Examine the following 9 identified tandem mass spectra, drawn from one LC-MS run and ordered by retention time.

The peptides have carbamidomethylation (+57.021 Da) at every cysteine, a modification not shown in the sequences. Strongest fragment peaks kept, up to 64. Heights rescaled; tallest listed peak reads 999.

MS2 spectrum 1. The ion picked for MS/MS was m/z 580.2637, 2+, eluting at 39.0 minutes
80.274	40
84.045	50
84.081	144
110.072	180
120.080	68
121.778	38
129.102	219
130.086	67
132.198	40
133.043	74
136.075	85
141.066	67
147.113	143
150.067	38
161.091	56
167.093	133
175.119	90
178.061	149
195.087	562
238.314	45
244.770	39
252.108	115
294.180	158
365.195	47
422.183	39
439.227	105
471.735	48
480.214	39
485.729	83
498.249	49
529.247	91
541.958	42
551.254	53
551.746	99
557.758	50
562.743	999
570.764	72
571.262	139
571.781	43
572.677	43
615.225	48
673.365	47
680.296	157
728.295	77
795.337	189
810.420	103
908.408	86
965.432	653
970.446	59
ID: GHGLDEGMSTR (confidence 0.99)
Explained intensity: 43%
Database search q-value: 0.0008
Interpreted peaks: 84.045 = immonium E-H2O, 110.072 = immonium H, 167.093 = a2, 175.119 = y1, 195.087 = b2, 252.108 = b3, 365.195 = b4, 480.214 = b5, 551.254 = y5, 551.746 = y10^2, 571.262 = precursor-H2O^2, 680.296 = y6, 795.337 = y7, 908.408 = y8, 965.432 = y9

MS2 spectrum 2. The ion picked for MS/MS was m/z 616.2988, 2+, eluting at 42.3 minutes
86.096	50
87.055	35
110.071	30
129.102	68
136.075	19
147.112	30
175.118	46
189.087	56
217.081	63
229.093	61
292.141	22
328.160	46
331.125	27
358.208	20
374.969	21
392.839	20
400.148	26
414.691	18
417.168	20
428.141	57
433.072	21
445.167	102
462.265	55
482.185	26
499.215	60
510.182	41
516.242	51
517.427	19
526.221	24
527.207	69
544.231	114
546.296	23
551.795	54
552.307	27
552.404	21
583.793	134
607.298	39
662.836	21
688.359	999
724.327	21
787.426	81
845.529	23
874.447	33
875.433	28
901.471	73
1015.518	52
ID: SENNVPESVTR (confidence 0.99)
Explained intensity: 71%
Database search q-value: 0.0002
Interpreted peaks: 87.055 = immonium N, 175.118 = y1, 189.087 = a2, 217.081 = b2, 229.093 = internal-NN, 328.160 = internal-NNV, 331.125 = b3, 358.208 = y3-NH3, 417.168 = a4, 428.141 = b4-NH3, 445.167 = b4, 462.265 = y4, 516.242 = a5, 526.221 = b5-H2O, 527.207 = b5-NH3, 544.231 = b5, 607.298 = precursor-H2O^2, 688.359 = y6, 787.426 = y7, 901.471 = y8, 1015.518 = y9

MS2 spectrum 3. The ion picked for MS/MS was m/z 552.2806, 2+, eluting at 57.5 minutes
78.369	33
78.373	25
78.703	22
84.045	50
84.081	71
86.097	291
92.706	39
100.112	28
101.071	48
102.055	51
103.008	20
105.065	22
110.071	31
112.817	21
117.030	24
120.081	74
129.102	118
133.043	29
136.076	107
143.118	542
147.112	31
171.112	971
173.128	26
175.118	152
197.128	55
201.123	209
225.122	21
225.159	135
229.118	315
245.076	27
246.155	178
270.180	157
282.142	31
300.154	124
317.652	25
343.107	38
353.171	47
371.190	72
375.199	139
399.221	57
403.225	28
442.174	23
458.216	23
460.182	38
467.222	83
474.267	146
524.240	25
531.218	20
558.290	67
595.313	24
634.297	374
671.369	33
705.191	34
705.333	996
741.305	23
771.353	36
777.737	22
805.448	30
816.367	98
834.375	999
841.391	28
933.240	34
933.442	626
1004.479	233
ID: VAVEACVEAR (confidence 0.99)
Explained intensity: 80%
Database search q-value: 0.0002
Interpreted peaks: 84.045 = immonium E-H2O, 102.055 = immonium E, 133.043 = immonium C(cam), 143.118 = a2, 171.112 = b2, 175.118 = y1, 201.123 = internal-VE-CO, 229.118 = internal-VE, 246.155 = y2, 270.180 = b3, 282.142 = internal-AVE-H2O, 300.154 = internal-AVE, 317.652 = y5^2, 353.171 = y6^2, 371.190 = internal-AVEA, 375.199 = y3, 399.221 = b4, 458.216 = y8-H2O^2, 460.182 = internal-VEAC, 467.222 = y8^2, 474.267 = y4, 634.297 = y5, 705.333 = y6, 816.367 = y7-H2O, 834.375 = y7, 933.442 = y8, 1004.479 = y9

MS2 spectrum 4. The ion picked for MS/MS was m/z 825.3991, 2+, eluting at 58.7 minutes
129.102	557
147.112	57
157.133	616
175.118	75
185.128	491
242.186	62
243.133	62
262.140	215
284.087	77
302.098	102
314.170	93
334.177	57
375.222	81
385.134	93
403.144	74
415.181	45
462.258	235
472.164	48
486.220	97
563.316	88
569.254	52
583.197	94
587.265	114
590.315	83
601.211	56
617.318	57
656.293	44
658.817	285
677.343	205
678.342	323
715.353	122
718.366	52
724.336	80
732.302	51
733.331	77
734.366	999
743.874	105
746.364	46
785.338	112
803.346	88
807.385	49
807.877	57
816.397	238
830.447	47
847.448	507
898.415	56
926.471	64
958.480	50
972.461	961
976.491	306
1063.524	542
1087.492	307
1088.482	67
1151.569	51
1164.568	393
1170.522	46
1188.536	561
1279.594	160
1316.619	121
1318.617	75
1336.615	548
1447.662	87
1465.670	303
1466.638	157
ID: ALEGDTSEIGSQSIDK (confidence 0.99)
Explained intensity: 71%
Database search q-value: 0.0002
Interpreted peaks: 129.102 = y1-H2O, 147.112 = y1, 157.133 = a2, 185.128 = b2, 243.133 = internal-LE, 262.140 = y2, 284.087 = internal-EGD-H2O, 302.098 = internal-EGD, 314.170 = b3, 375.222 = y3, 403.144 = internal-EGDT, 415.181 = internal-LEGD, 462.258 = y4, 486.220 = b5, 569.254 = b6-H2O, 587.265 = b6, 590.315 = y5, 656.293 = b7-H2O, 677.343 = y6, 724.336 = y14-H2O^2, 733.331 = y14^2, 734.366 = y7, 785.338 = b8-H2O, 803.346 = b8, 816.397 = precursor-H2O^2, 847.448 = y8, 898.415 = b9-H2O, 958.480 = y9-H2O, 976.491 = y9, 1063.524 = y10, 1164.568 = y11, 1170.522 = b12-H2O, 1188.536 = b12, 1279.594 = y12, 1318.617 = y13-H2O, 1336.615 = y13, 1447.662 = y14-H2O, 1465.670 = y14

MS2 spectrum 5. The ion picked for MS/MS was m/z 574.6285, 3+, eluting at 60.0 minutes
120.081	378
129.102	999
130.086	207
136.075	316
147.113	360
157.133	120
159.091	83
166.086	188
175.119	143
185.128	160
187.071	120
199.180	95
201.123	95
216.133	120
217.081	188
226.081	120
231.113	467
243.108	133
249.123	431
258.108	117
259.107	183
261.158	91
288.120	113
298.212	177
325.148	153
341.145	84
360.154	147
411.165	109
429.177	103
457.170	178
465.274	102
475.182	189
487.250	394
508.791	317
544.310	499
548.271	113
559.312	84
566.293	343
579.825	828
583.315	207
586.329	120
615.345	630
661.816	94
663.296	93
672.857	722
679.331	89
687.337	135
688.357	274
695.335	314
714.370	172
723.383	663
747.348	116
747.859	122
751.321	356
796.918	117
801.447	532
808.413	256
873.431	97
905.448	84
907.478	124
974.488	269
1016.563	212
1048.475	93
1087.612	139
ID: EFTDAAASKLEQQGVK (confidence 0.99)
Explained intensity: 59%
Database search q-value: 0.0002
Interpreted peaks: 120.081 = immonium F, 129.102 = y1-H2O, 130.086 = y1-NH3, 147.113 = y1, 187.071 = internal-DA, 216.133 = y4^2, 217.081 = internal-TD, 249.123 = a2, 258.108 = internal-EQ, 259.107 = b2-H2O, 288.120 = internal-TDA, 360.154 = b3-H2O, 465.274 = y8^2, 475.182 = b4-H2O, 508.791 = y9^2, 544.310 = y10^2, 559.312 = y5, 579.825 = y11^2, 615.345 = y12^2, 672.857 = y13^2, 688.357 = y6, 714.370 = y14-H2O^2, 723.383 = y14^2, 796.918 = y15^2, 801.447 = y7, 1016.563 = y9, 1087.612 = y10

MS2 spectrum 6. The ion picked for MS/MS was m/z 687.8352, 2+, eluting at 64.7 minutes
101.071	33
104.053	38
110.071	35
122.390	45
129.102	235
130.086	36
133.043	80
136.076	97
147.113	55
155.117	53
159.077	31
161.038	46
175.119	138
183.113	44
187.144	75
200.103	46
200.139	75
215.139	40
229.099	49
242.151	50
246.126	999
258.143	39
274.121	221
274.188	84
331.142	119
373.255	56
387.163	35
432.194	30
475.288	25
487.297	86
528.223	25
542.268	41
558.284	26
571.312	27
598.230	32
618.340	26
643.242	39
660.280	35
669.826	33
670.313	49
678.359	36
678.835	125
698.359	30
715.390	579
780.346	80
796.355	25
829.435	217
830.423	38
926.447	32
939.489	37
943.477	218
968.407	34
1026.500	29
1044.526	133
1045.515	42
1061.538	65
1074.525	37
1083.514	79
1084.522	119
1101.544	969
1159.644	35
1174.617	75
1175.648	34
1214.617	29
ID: CIGTNNPMNVVR (confidence 0.99)
Explained intensity: 71%
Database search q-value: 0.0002
Interpreted peaks: 104.053 = immonium M, 133.043 = a1, 159.077 = internal-GT, 175.119 = y1, 229.099 = internal-PM, 246.126 = a2, 274.121 = b2, 274.188 = y2, 331.142 = b3, 373.255 = y3, 387.163 = internal-GTNN, 432.194 = b4, 487.297 = y4, 528.223 = b5-H2O, 542.268 = y10-H2O^2, 618.340 = y5, 643.242 = b6-NH3, 660.280 = b6, 678.835 = precursor-H2O^2, 698.359 = y6-NH3, 715.390 = y6, 829.435 = y7, 926.447 = y8-NH3, 943.477 = y8, 1044.526 = y9, 1084.522 = y10-NH3, 1101.544 = y10, 1214.617 = y11

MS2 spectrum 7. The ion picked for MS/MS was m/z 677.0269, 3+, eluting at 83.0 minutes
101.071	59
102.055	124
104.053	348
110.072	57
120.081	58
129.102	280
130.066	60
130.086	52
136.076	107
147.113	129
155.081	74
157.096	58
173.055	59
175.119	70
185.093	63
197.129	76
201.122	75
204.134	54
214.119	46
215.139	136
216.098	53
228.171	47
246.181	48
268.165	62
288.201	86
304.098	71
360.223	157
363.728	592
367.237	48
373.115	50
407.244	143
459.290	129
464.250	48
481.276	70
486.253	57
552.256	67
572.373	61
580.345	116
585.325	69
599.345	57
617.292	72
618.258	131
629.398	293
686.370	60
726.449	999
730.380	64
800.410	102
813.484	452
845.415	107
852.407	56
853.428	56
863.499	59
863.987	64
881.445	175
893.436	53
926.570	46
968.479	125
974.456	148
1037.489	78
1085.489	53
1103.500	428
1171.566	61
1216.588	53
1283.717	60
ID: DGMSQVKVEEISPGLVNVK (confidence 0.99)
Explained intensity: 76%
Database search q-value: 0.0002
Interpreted peaks: 101.071 = immonium Q, 102.055 = immonium E, 104.053 = immonium M, 129.102 = y1-H2O, 130.086 = y1-NH3, 147.113 = y1, 155.081 = internal-PG, 157.096 = internal-SP-CO, 173.055 = b2, 185.093 = internal-SP, 201.122 = internal-IS, 214.119 = internal-VN, 216.098 = internal-SQ, 228.171 = y2-H2O, 246.181 = y2, 268.165 = internal-PGL, 304.098 = b3, 360.223 = y3, 363.728 = y7^2, 373.115 = b4-H2O, 407.244 = y8^2, 459.290 = y4, 481.276 = internal-PGLVN, 486.253 = internal-KVEE, 552.256 = b10^2, 572.373 = y5, 580.345 = internal-PGLVNV, 618.258 = b6, 629.398 = y6, 726.449 = y7, 813.484 = y8, 845.415 = b8, 863.499 = y16^2, 926.570 = y9, 974.456 = b9, 1085.489 = b10-H2O, 1103.500 = b10, 1216.588 = b11, 1283.717 = y12

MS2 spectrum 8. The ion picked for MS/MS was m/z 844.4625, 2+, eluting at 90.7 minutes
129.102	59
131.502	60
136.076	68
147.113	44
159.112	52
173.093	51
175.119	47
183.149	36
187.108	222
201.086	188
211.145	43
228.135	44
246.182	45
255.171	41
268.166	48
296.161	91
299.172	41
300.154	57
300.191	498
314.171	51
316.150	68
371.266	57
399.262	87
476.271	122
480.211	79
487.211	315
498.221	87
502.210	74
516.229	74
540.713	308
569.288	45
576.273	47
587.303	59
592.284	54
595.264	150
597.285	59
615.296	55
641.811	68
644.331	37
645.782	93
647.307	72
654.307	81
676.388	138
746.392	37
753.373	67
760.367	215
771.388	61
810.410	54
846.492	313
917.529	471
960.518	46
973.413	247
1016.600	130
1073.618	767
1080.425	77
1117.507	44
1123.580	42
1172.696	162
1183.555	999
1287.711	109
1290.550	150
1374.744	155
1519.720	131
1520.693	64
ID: EALSDVGVAGITVTEVK (confidence 0.99)
Explained intensity: 43%
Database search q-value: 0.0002
Interpreted peaks: 129.102 = y1-H2O, 147.113 = y1, 173.093 = a2, 201.086 = b2, 228.135 = internal-GVA, 246.182 = y2, 296.161 = b3-H2O, 314.171 = b3, 316.150 = internal-LSD, 476.271 = y4, 498.221 = b5-H2O, 516.229 = b5, 587.303 = a6, 597.285 = b6-H2O, 615.296 = b6, 654.307 = b7-H2O, 676.388 = y6, 753.373 = b8-H2O, 771.388 = b8, 846.492 = y8, 917.529 = y9, 1016.600 = y10, 1073.618 = y11, 1172.696 = y12, 1287.711 = y13, 1374.744 = y14

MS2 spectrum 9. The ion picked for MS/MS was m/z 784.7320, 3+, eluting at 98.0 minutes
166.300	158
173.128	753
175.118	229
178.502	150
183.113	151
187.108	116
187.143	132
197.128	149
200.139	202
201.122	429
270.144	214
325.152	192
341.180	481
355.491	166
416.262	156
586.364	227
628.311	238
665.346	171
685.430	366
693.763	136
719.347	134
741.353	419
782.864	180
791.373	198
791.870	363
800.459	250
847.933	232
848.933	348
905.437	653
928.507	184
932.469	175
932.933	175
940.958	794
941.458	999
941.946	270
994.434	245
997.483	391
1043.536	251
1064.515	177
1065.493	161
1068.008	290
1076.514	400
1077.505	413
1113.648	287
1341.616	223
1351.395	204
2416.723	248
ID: SLSALADLTGENHDQDVGIGIAR (confidence 0.99)
Explained intensity: 61%
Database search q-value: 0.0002
Interpreted peaks: 173.128 = a2, 175.118 = y1, 183.113 = b2-H2O, 201.122 = b2, 270.144 = b3-H2O, 341.180 = b4-H2O, 416.262 = y4, 586.364 = y6, 685.430 = y7, 782.864 = y15-NH3^2, 791.373 = y15^2, 791.870 = y15^2+i, 800.459 = y8, 847.933 = y16^2, 905.437 = y17^2, 928.507 = y9, 940.958 = y18^2, 941.458 = y18^2+i, 997.483 = b20^2, 1043.536 = y10, 1068.008 = y21-NH3^2, 1076.514 = y21^2

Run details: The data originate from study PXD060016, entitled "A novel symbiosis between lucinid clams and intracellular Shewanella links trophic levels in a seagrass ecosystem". Conditions of this sample: organism: Loripes orbiculatus with symbionts (Candidatus Thiodiazotropha taylori, Shewanella sp.); material: gill tissue; setting: intertidal seagrass sediment. Digestion enzyme: trypsin. Fragmentation was carried out by HCD, with Q Exactive HF as the instrument.